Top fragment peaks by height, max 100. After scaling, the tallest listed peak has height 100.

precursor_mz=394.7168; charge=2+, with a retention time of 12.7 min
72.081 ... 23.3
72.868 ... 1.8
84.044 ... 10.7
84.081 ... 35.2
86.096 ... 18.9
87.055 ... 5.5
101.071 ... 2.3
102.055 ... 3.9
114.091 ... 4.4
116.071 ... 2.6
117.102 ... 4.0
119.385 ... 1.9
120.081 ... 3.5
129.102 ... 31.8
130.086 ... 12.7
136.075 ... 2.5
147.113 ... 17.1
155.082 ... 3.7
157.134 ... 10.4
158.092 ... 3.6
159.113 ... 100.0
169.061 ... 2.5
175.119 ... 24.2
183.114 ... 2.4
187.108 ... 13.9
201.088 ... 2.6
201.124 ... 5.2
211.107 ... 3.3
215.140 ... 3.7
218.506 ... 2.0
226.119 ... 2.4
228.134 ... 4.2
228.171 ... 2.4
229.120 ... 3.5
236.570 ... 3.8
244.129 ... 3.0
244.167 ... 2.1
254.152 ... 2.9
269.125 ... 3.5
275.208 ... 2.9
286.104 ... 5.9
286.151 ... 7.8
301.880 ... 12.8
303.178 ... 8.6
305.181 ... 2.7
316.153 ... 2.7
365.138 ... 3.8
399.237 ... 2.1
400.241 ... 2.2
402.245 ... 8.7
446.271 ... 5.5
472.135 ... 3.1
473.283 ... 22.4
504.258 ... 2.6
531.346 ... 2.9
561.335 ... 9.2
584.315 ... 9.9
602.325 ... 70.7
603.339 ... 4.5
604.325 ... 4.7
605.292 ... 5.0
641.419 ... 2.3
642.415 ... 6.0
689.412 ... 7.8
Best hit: SVEAVQR 98%
PTMs: none | Calculated mass: 787.4188 Da | Precursor mass error: +0.3 ppm | Intensity explained: 55% | Observed mass: 787.419 Da | Order not fixed by the main ion series: S1-V2
Peak labels: a2 at 159.113 | y5 at 602.325 | y1 at 175.119 | V immonium at 72.081 | y4 at 473.283 | b2 at 187.108 | E-H2O immonium at 84.044 | y5-H2O at 584.315 | y3 at 402.245 | y2 at 303.178 | y2-NH3 at 286.151 | int(VE-CO) at 201.124 | int(VQ) at 228.134 | E immonium at 102.055 | y1-NH3 at 158.092 | int(VE) at 229.120 | int(VE-H2O) at 211.107 | b3 at 316.153 | int(EA) at 201.088 | Q immonium at 101.071

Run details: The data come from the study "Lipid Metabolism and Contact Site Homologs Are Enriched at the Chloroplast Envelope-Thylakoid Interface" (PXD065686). The sample was obtained from Lathyrus oleraceus. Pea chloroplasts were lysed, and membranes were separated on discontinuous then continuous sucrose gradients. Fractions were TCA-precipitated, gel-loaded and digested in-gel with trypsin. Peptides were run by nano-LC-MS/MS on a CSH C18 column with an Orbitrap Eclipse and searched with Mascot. Recorded for this sample: material: chloroplast membrane fraction; extract: sucrose gradient membrane fraction, in-gel tryptic digest. The digestion used trypsin. Instrument of acquisition: Orbitrap Eclipse.